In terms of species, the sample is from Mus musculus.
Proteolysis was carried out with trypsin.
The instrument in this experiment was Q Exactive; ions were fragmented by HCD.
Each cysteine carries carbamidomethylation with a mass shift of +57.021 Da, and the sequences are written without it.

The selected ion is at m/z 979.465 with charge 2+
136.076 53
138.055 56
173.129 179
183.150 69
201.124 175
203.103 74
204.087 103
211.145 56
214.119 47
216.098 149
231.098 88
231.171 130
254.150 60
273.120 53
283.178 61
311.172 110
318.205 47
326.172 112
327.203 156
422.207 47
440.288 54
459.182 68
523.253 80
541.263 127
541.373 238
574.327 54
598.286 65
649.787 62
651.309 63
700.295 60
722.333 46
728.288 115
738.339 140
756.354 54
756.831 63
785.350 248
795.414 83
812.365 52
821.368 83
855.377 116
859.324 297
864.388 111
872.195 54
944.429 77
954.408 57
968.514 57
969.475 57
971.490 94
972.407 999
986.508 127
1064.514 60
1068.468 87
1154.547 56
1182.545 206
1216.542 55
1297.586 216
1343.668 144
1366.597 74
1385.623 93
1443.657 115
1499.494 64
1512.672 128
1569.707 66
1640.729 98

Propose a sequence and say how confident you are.
TEDSSAHMLPLDSQGASLV
How sure: 99%
Alternatives: none close

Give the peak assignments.
| m/z | ion |
|---|---|
| 972.407 | b9 |
| 859.324 | b8 |
| 785.350 | b15++ |
| 1297.586 | b12 |
| 1182.545 | b11 |
| 173.129 | internal-SL-CO |
| 201.124 | internal-SL |
| 216.098 | internal-SQ |
| 231.171 | y2 |
| 1512.672 | b14 |
| 541.263 | internal-PLDSQ |
| 986.508 | y10 |
| 855.377 | b17-H2O++ |
| 728.288 | b7 |
| 326.172 | internal-PLD |
| 864.388 | b17++ |
| 1640.729 | b16 |
| 231.098 | b2 |
| 1366.597 | b13-H2O |
| 203.103 | a2 |
| 183.150 | internal-LP-CO |
| 1569.707 | b15 |
| 598.286 | internal-PLDSQG |
| 756.831 | b14++ |
| 700.295 | a7 |
| 954.408 | b9-H2O |
| 968.514 | y10-H2O |
| 969.475 | y10-NH3 |
| 211.145 | internal-LP |
| 574.327 | y6 |
| 273.120 | internal-SQG |
| 812.365 | b16-NH3++ |
| 318.205 | y3 |

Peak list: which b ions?
b2, b7, b8, b9, b11, b12, b14, b15, b16 and b17.

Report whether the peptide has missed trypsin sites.
No, none.

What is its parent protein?
Protein phosphatase 1 regulatory subunit 1A (Ppp1r1a, Q9ERT9), residues 153 to 171.